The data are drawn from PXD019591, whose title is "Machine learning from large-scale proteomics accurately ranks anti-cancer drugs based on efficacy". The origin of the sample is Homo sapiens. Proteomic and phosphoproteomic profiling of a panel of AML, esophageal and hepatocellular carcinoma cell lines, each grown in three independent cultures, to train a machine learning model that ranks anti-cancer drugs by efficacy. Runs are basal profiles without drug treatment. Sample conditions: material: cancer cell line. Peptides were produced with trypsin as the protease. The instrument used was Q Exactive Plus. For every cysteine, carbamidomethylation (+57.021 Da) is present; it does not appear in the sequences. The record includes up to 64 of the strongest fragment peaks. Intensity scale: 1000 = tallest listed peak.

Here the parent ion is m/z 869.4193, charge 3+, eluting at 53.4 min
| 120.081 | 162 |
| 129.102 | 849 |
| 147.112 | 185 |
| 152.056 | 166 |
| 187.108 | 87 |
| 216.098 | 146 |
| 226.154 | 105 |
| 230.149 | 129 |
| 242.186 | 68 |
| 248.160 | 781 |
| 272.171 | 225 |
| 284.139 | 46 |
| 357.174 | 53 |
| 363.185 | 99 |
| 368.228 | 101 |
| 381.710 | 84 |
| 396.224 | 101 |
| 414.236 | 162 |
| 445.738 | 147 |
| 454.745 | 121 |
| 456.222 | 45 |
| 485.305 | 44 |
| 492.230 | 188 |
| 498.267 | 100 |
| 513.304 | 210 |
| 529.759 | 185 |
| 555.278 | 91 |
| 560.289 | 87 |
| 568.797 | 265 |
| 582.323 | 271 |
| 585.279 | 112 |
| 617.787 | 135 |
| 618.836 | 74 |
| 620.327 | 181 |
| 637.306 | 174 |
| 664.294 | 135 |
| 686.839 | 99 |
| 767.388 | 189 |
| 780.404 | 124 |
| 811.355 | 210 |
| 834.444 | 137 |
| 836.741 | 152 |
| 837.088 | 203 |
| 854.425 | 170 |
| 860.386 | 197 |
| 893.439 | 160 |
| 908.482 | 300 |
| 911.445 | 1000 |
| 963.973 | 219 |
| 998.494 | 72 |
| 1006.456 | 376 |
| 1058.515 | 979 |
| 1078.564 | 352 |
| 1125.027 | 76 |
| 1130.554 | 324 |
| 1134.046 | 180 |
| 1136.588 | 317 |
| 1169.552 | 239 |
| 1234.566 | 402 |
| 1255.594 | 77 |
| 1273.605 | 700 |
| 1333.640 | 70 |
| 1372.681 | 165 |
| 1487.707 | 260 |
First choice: KLGDVS(ph)PTQIDVSQFGSFKEDTK [99%]
Molecular formula: C111H177N28O42P; Share of listed intensity explained: 79%; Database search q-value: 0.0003; From protein: Microtubule-associated protein 1B (MAP1B, P46821); Residues: 1496-1518; Neutral mass: 2605.236 Da; Order taken from the database: K1-L2, G3-D4, P7-Q9, S13-Q14
Fragment matches: 120.081 (imm(F)), 129.102 (y1-18), 147.112 (y1), 187.108 (int VS), 216.098 (int SQ), 230.149 (y2-18), 242.186 (b2), 248.160 (y2), 357.174 (int QID), 363.185 (y3), 396.224 (b4-18), 414.236 (b4), 454.745 (b9-98^2), 456.222 (y8^2), 485.305 (a5), 492.230 (y4), 513.304 (b5), 529.759 (y9^2), 555.278 (int PTQID), 568.797 (b11-98^2), 582.323 (b6-98), 585.279 (y10-17^2), 617.787 (b11^2), 620.327 (y5), 637.306 (y11^2), 686.839 (y12^2), 767.388 (y6), 854.425 (y7), 860.386 (b8-18), 893.439 (y8-18), 908.482 (b9-98), 911.445 (y8), 963.973 (y17^2), 998.494 (y18-98^2), 1006.456 (b9), 1058.515 (y9), 1134.046 (y21-98^2), 1136.588 (b11-98), 1169.552 (y10-17), 1234.566 (b11), 1255.594 (y11-18), 1273.605 (y11), 1333.640 (b12), 1372.681 (y12), 1487.707 (y13)